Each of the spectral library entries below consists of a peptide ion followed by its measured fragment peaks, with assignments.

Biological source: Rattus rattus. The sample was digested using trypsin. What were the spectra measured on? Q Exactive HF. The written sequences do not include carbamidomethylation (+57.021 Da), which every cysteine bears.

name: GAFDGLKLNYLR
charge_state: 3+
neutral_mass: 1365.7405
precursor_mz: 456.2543
productMz: [101.071, 103.054, 120.081, 129.066, 129.102, 136.076, 143.118, 175.119, 175.924, 191.118, 228.134, 235.109, 263.104, 320.124, 326.346, 358.871, 376.894, 391.198, 403.748, 488.796, 565.313, 678.395, 806.496, 807.481, 839.501, 973.399]
y: [212, 50, 999, 76, 546, 71, 50, 172, 31, 51, 38, 32, 75, 56, 36, 38, 33, 48, 57, 59, 144, 317, 139, 40, 33, 36]
ann: ["a2", null, "Imm-F", "b2", null, "Imm-Y", null, "y1", null, null, "internal-LN", "internal-FD-CO", "internal-FD", "internal-FDG", null, null, null, "internal-LNY", "y6^2", "y8^2", "y4", "y5", "y6", null, null, null]
Estimated confidence: 0.99

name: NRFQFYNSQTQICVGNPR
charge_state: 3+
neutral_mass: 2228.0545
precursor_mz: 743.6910
productMz: [175.118, 212.102, 254.123, 255.145, 271.150, 272.171, 341.148, 411.964, 443.237, 483.329, 511.458, 542.305, 546.235, 546.276, 552.684, 665.353, 693.345, 702.339, 815.425, 828.420, 856.406, 913.401, 943.485, 970.448, 1044.528, 1057.489, 1144.894, 1786.883]
y: [546, 225, 232, 370, 318, 580, 173, 173, 706, 197, 199, 398, 57, 521, 190, 508, 607, 949, 999, 234, 338, 212, 277, 316, 328, 259, 228, 222]
ann: ["y1", "internal-NP", "b2-NH3", "y2-NH3", "b2", "y2", null, null, "y4", null, null, "y5", null, "b4", null, "a5", "b5", "y6", "y7", "a6", "b6", null, "y8", "b7", "y9", "b8", null, null]
Estimated confidence: 0.99